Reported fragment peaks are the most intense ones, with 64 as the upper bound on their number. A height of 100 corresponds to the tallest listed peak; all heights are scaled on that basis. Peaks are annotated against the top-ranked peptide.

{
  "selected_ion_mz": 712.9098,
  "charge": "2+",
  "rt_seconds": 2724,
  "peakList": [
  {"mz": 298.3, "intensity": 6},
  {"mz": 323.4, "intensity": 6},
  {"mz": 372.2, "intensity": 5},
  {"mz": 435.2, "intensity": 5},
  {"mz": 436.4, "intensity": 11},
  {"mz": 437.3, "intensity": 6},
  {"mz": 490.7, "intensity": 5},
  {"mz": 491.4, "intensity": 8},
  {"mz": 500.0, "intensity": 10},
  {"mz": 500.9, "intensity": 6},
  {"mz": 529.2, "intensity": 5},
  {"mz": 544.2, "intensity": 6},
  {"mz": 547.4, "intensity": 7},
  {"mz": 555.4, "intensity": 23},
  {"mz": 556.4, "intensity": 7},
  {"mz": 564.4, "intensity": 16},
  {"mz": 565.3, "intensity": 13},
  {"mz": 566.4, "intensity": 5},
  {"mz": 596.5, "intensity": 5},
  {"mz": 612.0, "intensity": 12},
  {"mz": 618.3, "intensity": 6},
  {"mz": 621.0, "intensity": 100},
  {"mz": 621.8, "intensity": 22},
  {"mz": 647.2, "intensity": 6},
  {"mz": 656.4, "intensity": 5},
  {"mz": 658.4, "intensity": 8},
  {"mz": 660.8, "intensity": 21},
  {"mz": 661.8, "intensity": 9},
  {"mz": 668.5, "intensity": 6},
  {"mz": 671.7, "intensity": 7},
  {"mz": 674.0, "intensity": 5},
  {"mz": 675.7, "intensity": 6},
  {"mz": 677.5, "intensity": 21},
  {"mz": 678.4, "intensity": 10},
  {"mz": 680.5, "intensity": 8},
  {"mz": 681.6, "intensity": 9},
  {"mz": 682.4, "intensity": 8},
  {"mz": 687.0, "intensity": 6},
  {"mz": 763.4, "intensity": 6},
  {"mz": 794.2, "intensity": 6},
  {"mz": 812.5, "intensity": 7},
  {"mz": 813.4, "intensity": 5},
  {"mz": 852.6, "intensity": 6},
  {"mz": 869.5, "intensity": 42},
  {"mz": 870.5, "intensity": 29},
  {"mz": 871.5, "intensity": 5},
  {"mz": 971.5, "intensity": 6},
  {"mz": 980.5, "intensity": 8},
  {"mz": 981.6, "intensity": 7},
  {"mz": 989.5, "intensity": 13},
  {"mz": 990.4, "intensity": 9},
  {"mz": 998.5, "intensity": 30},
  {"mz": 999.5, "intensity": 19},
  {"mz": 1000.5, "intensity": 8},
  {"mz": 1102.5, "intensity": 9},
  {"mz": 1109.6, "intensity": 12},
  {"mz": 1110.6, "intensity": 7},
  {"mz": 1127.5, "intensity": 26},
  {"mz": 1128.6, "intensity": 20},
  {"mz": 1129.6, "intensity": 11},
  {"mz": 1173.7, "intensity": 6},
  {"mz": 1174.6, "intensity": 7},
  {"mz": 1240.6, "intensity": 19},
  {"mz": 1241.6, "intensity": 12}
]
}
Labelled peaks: y4 at 436.4, y5 +E at 565.3, y7 +DK(+4.03) at 812.5, y8 +G at 869.5, y9 +E at 998.5, y9²⁺ at 500.0, y10 +E at 1127.5, y10²⁺ at 564.4, y11 +I at 1240.6, y11²⁺ at 621.0, y12²⁺ +I at 677.5, b3 +AII at 298.3, b9 at 989.5, b10 +I at 1102.5, b11 +A at 1173.7, y9-H2O at 980.5, y10-H2O at 1109.6, y10-H2O²⁺ at 555.4, y11-H2O²⁺ at 612.0, b9-H2O at 971.5, y5 M+1 at 566.4, y8 M+1 at 870.5, b9 M+1 at 990.4, y9 M+1 at 999.5, y10 M+1 at 1128.6, y11 M+1 at 1241.6
Match: AIIEEGDK(+4.03)EIATK(+4.03)
Certainty: very strong, 99%
PTMs: a SILAC label on K8 and a SILAC label on K13
Intensity explained: 63%
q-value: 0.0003
Protein's organism: Homo sapiens
Observed mass: 1423.805 Da

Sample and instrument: The sample analysed here came from Homo sapiens. SILAC-labelled (light/medium/heavy) RPE-1 cells lysed in NP40 buffer; GFP nanotrap immunoisolation; pooled beads eluted in LDS buffer; SDS-PAGE separation; LC-MS/MS on LTQ Orbitrap Velos. Sample conditions: strain: RPE-1; material: cell lysate; extract: GFP nanotrap immunoprecipitation; silac channels: GFP (light), GFP-SNX3 (medium), GFP-SNX12 (heavy). The proteins were cleaved with trypsin. The measurements used LTQ Orbitrap Velos as the mass spectrometer and CID for fragmentation. Fragment tolerance: 0.5 m/z.